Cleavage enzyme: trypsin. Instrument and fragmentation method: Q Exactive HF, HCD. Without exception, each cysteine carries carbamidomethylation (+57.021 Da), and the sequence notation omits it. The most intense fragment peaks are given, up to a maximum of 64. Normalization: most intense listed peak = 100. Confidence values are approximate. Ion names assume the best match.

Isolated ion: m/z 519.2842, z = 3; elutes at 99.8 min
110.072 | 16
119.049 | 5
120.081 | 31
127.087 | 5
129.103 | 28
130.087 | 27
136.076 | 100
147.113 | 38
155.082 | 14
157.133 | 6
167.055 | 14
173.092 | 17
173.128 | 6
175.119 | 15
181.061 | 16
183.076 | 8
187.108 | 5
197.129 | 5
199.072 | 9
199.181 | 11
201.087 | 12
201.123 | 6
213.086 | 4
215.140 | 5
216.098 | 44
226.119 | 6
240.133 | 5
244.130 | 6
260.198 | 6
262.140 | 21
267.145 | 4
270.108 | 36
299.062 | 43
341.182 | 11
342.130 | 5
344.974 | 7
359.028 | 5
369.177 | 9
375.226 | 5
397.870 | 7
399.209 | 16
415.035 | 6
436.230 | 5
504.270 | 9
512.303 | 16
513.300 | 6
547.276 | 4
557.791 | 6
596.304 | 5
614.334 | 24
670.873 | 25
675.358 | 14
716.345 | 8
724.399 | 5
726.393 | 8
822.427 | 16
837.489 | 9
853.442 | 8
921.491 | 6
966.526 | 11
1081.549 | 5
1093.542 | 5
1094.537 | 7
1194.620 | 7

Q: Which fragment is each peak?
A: 216.10: b2; 147.11: y1; 129.10: y1-H2O; 130.09: y1-NH3; 670.87: y11++; 614.33: y10++; 262.14: y2; 199.07: b2-NH3; 504.27: y4; 716.35: y6; 726.39: y12-NH3++; 244.13: y2-H2O; 557.79: y9++; 375.23: y3; 342.13: int(PDE)

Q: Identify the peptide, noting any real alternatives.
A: SQILERIPDELDK
Conf.: 99%

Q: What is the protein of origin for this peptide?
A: Germline survival defective-1 (gls-1, Q8I4M5, Caenorhabditis elegans), residues 594 to 606.

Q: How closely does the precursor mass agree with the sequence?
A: The deviation from the calculated m/z of 519.2824 is +3.5 ppm.

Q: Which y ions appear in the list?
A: y1, y2, y3, y4, y6, y9, y10 and y11.

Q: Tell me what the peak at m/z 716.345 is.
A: The peak at m/z 716.345 comes from y6, that is, the last 6 residues (PDELDK), charge 1+.